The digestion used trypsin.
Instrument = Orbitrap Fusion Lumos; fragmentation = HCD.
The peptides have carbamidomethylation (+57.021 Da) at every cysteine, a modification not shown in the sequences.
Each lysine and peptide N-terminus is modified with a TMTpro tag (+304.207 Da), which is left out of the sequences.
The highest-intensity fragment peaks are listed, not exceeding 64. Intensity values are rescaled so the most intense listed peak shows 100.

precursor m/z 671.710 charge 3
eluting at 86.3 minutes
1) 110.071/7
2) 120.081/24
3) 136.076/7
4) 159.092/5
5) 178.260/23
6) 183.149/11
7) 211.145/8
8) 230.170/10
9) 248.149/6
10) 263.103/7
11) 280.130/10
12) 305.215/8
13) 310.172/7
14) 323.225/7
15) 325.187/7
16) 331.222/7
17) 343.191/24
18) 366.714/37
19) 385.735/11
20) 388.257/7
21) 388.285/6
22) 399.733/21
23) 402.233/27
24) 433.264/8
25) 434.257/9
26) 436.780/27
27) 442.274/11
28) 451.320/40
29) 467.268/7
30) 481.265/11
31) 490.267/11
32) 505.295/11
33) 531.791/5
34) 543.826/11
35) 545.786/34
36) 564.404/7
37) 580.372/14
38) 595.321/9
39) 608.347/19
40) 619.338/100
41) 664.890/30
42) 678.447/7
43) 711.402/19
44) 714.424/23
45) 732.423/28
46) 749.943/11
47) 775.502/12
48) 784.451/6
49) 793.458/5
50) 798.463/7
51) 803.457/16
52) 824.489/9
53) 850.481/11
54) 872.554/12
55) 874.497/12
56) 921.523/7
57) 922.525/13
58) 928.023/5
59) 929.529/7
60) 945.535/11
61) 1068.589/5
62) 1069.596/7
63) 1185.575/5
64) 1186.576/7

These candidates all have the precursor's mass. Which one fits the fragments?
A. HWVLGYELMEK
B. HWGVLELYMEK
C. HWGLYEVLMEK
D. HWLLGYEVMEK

The answer is C. The b and y ions that match come to 6 for A, 6 for B, 10 for C and 4 for D.

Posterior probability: 0.99
Ions assigned: 110.07 -> imm(H), 136.08 -> imm(Y), 159.09 -> imm(W), 305.22 -> tag ion, 343.19 -> b3++, 399.73 -> b4++, 442.27 -> b1, 451.32 -> y1, 481.27 -> b5++, 545.79 -> b6++, 595.32 -> b7++, 711.40 -> y3, 798.46 -> b4, 824.49 -> y4